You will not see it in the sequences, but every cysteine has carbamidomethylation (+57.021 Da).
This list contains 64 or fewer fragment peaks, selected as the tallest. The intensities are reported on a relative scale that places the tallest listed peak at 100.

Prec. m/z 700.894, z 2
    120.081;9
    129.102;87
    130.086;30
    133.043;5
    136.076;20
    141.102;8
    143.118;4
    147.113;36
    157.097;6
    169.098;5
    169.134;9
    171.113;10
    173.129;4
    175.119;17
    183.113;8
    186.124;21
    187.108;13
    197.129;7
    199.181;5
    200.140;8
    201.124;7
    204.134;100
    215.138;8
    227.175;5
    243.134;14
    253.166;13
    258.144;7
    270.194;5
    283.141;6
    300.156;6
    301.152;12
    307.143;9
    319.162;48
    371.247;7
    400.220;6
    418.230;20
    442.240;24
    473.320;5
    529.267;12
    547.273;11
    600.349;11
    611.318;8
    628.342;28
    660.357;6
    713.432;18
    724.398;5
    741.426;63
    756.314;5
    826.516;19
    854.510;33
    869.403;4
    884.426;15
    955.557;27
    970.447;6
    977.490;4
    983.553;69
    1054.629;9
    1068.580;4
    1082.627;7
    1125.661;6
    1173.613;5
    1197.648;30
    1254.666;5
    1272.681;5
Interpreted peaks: 129.102 -> y1-H2O, 130.086 -> y1-NH3, 147.113 -> y1, 186.124 -> y2-H2O, 187.108 -> y2-NH3, 199.181 -> internal LL-CO, 204.134 -> y2, 215.138 -> internal LE-CO, 227.175 -> internal LL, 243.134 -> internal LE, 253.166 -> b2-NH3, 270.194 -> b2, 301.152 -> y3-H2O, 319.162 -> y3, 400.220 -> y4-H2O, 418.230 -> y4, 442.240 -> b4, 547.273 -> y5, 600.349 -> a6, 611.318 -> b6-NH3, 628.342 -> b6, 660.357 -> y6, 713.432 -> a7, 724.398 -> b7-NH3, 741.426 -> b7, 826.516 -> a8, 854.510 -> b8, 955.557 -> a9, 983.553 -> b9, 1054.629 -> a10, 1082.627 -> b10, 1197.648 -> b11, 1254.666 -> b12
Proposed peptide: IRGDSVLLEVDGK
Probability correct: 0.99
Alternatives: none in contention
Calculated mass: 1399.7671 Da; Explained intensity: 77%; Backbone bonds with an ion: 9 of 12; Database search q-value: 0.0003; Residues whose order the peaks leave open: I1-R2, G3-D4, S5-V6

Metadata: Proteolytic enzyme: trypsin. The instrument was Q Exactive, and the fragmentation method was HCD.